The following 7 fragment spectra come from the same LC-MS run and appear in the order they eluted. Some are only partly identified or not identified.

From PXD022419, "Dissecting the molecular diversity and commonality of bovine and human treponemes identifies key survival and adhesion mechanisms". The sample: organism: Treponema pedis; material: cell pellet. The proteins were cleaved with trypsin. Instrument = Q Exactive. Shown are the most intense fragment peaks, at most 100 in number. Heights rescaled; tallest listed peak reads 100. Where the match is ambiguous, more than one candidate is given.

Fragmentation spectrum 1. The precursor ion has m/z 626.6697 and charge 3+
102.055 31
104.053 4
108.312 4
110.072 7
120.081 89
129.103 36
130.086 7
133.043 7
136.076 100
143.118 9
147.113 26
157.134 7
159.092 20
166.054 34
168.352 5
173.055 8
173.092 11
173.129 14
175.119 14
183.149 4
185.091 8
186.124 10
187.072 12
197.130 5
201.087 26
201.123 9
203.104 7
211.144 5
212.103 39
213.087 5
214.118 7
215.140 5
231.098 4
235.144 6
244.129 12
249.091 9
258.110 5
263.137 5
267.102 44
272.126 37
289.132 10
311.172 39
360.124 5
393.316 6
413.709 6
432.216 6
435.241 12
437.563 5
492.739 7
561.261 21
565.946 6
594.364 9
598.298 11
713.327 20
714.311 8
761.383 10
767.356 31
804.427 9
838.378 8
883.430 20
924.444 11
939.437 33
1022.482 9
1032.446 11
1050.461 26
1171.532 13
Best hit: LPNVVALGETGLDYC[Carbamidomethyl]KK as its M+1 isotope (prob. 0.98)
Explained intensity: 32%; Measured neutral mass: 1876.987 Da (M+1 peak)
Fragment annotation: immonium E 102.055, y1-H2O 129.103, y1-NH3 130.086, immonium C(cam) 133.043, immonium Y 136.076, y1 147.113, a2 183.149, b2 211.144, PNV internal 311.172, y6 2+ 413.709, y3 435.241, y8 2+ 492.739, b6 594.364, y4 598.298, y5 713.327, y7 883.430

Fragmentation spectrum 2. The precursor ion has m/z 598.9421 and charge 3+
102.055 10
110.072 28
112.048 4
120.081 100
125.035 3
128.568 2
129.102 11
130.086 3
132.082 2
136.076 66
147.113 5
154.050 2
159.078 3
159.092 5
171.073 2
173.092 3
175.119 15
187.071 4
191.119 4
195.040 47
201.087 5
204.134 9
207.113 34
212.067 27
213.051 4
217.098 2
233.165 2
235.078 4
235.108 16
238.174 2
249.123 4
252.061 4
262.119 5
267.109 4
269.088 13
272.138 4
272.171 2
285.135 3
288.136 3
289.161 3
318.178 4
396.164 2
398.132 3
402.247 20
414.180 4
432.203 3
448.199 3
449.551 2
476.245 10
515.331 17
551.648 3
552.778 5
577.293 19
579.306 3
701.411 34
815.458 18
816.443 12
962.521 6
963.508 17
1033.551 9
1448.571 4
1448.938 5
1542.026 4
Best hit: N[Ammonia-loss]NGEFFHEFITGTNGK (prob. 0.35); or NN[Ammonia-loss]GEFFHEFITGTNGK (prob. 0.35); or another sequence or form (prob. 0.30)
The peaks do not settle the modification site.
Measured neutral mass: 1793.804 Da
Fragment annotation (first sequence): immonium E 102.055, immonium H 110.072, immonium F 120.081, y1-H2O 129.102, y1-NH3 130.086, y1 147.113, TG internal 159.078, GE internal 187.071, b2-NH3 195.040, y2 204.134, b2 212.067, b3-NH3 252.061, HE internal 267.109, b3 269.088, FH internal 285.135, y3 318.178, FHE-H2O internal 396.164, b4 398.132, FHE internal 414.180, FFH internal 432.203, y5 476.245, y6 577.293

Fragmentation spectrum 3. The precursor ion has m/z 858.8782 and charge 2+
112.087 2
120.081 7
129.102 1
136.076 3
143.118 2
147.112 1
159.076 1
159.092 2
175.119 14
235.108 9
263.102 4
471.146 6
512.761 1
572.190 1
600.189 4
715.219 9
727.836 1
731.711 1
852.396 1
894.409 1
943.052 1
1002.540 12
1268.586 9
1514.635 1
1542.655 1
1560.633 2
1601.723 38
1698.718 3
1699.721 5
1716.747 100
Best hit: DFADEDIWGIQTER with a sodium ion in place of a proton (+21.982 Da) (unlocalised) (prob. 0.40); or another sequence or form (prob. 0.60)
Measured neutral mass: 1715.742 Da
Fragment annotation: immonium R-NH3 112.087, immonium F 120.081, immonium W 159.092, y1 175.119, a2 235.108, b2 263.102, b4 471.146, b5 600.189, b6 715.219, y12 2+ 727.836, y8 1002.540, a13 1514.635, b13 1542.655, y13 1601.723, precursor 1716.747

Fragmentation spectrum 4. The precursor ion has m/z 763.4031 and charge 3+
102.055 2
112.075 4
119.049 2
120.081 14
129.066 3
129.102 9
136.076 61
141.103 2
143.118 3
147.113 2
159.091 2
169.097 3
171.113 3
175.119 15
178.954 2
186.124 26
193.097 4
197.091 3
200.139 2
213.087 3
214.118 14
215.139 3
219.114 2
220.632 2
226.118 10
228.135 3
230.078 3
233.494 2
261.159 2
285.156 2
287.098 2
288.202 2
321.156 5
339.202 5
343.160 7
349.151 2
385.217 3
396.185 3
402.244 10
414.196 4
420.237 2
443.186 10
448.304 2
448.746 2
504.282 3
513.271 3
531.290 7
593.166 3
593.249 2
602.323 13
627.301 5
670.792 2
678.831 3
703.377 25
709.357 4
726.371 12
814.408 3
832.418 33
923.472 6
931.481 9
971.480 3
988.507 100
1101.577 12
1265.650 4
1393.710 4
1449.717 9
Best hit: NVNDIAVIGAGYIGVETAENLR (prob. 0.99)
Explained intensity: 78%; Measured neutral mass: 2287.187 Da
Fragment annotation: immonium E 102.055, GA internal 129.066, immonium Y 136.076, AV-CO internal 143.118, AV internal 171.113, y1 175.119, a2 186.124, b2-NH3 197.091, NL-CO internal 200.139, b2 214.118, NL internal 228.135, ND internal 230.078, y2 288.202, NDI internal 343.160, GAGY internal 349.151, y3-NH3 385.217, y3 402.244, NDIA internal 414.196, b4 443.186, y4-H2O 513.271, y4 531.290, y5 602.323, b6 627.301, y6 703.377, b7-NH3 709.357, b7 726.371, y7-H2O 814.408, y7 832.418, y8 931.481, y9-NH3 971.480, y9 988.507, y10 1101.577, y14 1449.717

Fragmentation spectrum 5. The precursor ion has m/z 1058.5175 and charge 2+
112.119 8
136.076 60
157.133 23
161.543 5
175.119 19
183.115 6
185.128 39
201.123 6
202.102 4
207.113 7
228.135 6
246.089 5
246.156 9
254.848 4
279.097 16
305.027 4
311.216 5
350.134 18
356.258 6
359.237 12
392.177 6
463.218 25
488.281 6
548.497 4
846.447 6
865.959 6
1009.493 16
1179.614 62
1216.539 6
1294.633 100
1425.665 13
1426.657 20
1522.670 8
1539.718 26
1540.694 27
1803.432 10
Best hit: LAYDINMN[Deamidated]GLYNMLEIAR as its M+1 isotope (prob. 0.90)
Explained intensity: 78%; Measured neutral mass: 2115.020 Da (M+1 peak)
Fragment annotation: immonium Y 136.076, a2 157.133, y1 175.119, b2 185.128, IN internal 228.135, NM internal 246.089, y2 246.156, YD internal 279.097, AYD internal 350.134, y3 359.237, YDI internal 392.177, b4 463.218, y4 488.281, y7 846.447, y10 1179.614, y11 1294.633, y12 1425.665, y12 13C 1426.657, y13 1539.718

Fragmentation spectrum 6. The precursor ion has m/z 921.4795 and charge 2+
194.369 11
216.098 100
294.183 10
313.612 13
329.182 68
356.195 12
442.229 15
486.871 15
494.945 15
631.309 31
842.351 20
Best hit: TNLAQEVVQQVSSYFK as its M+1 isotope (prob. 0.90)
Explained intensity: 76%; Measured neutral mass: 1840.944 Da (M+1 peak)
Fragment annotation: b2 216.098, y2 294.183, b3 329.182, VQQ internal 356.195, LAQE internal 442.229, y5 631.309

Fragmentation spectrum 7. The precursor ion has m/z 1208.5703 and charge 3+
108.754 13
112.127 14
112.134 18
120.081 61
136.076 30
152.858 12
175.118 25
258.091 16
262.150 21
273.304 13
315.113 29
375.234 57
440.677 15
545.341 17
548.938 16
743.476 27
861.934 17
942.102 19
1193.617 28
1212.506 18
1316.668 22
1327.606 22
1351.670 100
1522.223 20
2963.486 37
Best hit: LFSSFVTGGSYEGSGFGYGPC[Carbamidomethyl]IGTGYDDVVGIISR as its M+2 isotope (prob. 0.60); or another sequence or form (prob. 0.40)
Measured neutral mass: 3622.689 Da (M+2 peak)
Fragment annotation: immonium F 120.081, immonium Y 136.076, y1 175.118, PC[Carbamidomethyl] internal 258.091, y2 262.150, GPC[Carbamidomethyl] internal 315.113, y3 375.234, y5 545.341, y7 743.476, y11 1193.617, y13 1351.670